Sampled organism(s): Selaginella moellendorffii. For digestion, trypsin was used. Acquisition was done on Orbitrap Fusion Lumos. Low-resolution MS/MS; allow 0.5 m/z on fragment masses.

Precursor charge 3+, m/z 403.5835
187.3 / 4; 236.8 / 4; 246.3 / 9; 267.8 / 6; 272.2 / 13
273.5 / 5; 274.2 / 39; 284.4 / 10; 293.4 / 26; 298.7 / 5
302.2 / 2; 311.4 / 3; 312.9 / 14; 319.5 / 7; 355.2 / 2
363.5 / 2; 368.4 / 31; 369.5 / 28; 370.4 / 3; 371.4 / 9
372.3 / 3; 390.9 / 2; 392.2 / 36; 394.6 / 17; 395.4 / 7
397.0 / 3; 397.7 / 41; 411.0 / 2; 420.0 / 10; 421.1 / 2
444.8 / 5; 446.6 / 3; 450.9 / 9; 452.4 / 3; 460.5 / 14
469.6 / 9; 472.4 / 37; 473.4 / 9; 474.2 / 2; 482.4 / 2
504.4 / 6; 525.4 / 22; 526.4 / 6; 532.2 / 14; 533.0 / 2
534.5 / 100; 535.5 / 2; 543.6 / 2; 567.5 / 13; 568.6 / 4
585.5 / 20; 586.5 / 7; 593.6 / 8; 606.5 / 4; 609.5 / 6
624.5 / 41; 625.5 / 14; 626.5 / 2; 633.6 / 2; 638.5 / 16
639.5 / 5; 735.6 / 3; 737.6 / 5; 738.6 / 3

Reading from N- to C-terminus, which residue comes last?
R (arginine).

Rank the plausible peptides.
KPADLVLTVPR
How sure: fairly high, 95%

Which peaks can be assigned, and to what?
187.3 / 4 [unknown]; 236.8 / 4 [unknown]; 246.3 / 9 [unknown]; 267.8 / 6 [unknown]; 272.2 / 13 [y2]
273.5 / 5 [unknown]; 274.2 / 39 [unknown]; 284.4 / 10 [y5-H2O^2+]; 293.4 / 26 [y5^2+]; 298.7 / 5 [unknown]
302.2 / 2 [unknown]; 311.4 / 3 [unknown]; 312.9 / 14 [b6^2+]; 319.5 / 7 [unknown]; 355.2 / 2 [unknown]
363.5 / 2 [unknown]; 368.4 / 31 [unknown]; 369.5 / 28 [unknown]; 370.4 / 3 [unknown]; 371.4 / 9 [y3]
372.3 / 3 [y3 isotope]; 390.9 / 2 [unknown]; 392.2 / 36 [unknown]; 394.6 / 17 [unknown]; 395.4 / 7 [unknown]
397.0 / 3 [unknown]; 397.7 / 41 [parent-H2O^3+]; 411.0 / 2 [unknown]; 420.0 / 10 [b8^2+]; 421.1 / 2 [unknown]
444.8 / 5 [unknown]; 446.6 / 3 [unknown]; 450.9 / 9 [unknown]; 452.4 / 3 [unknown]; 460.5 / 14 [b9-H2O^2+]
469.6 / 9 [b9^2+]; 472.4 / 37 [y4]; 473.4 / 9 [y4 isotope]; 474.2 / 2 [unknown]; 482.4 / 2 [unknown]
504.4 / 6 [unknown]; 525.4 / 22 [b5]; 526.4 / 6 [b5 isotope]; 532.2 / 14 [unknown]; 533.0 / 2 [unknown]
534.5 / 100 [unknown]; 535.5 / 2 [unknown]; 543.6 / 2 [unknown]; 567.5 / 13 [y5-H2O]; 568.6 / 4 [y5-H2O isotope]
585.5 / 20 [y5]; 586.5 / 7 [y5 isotope]; 593.6 / 8 [unknown]; 606.5 / 4 [b6-H2O]; 609.5 / 6 [unknown]
624.5 / 41 [b6]; 625.5 / 14 [b6 isotope]; 626.5 / 2 [unknown]; 633.6 / 2 [unknown]; 638.5 / 16 [unknown]
639.5 / 5 [unknown]; 735.6 / 3 [unknown]; 737.6 / 5 [b7]; 738.6 / 3 [b7 isotope]

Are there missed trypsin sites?
None were missed.

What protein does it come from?
UDP-arabinopyranose mutase-like protein (RGP4-1, D8QMZ4), residues 189 to 199 (other genes whose proteins hold it: 1).

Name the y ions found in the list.
y2, y3, y4 and y5.

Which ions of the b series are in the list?
b5, b6, b7, b8 and b9.